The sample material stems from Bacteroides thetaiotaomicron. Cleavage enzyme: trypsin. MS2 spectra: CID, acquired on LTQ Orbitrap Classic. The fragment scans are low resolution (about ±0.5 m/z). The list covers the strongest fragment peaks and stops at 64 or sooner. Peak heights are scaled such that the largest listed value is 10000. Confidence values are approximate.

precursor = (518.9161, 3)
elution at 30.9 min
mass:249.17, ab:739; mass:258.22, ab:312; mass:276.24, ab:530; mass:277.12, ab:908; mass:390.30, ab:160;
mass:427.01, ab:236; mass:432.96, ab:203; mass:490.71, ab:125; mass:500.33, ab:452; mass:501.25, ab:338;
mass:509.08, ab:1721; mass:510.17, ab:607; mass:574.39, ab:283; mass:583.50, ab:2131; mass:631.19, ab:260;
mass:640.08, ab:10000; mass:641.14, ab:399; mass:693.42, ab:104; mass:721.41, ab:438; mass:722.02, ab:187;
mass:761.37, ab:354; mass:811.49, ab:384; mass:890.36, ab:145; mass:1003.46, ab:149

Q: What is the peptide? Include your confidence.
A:
#1 LYIEGDM[+15.9949]TPKDEK - 99%

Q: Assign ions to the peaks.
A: 249.17 [a2] | 258.22 [y2-H2O] | 276.24 [y2] | 277.12 [b2] | 390.30 [b3] | 427.01 [y11³⁺] | 432.96 [y7²⁺] | 583.50 [y10²⁺] | 640.08 [y11²⁺] | 721.41 [y12²⁺]

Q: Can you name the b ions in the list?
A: b2 and b3.

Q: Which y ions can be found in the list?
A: y2, y7, y10, y11 and y12.

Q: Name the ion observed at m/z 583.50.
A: The peak at m/z 583.50 belongs to y10²⁺, i.e. the last 10 residues (EGDMTPKDEK), charge 2+.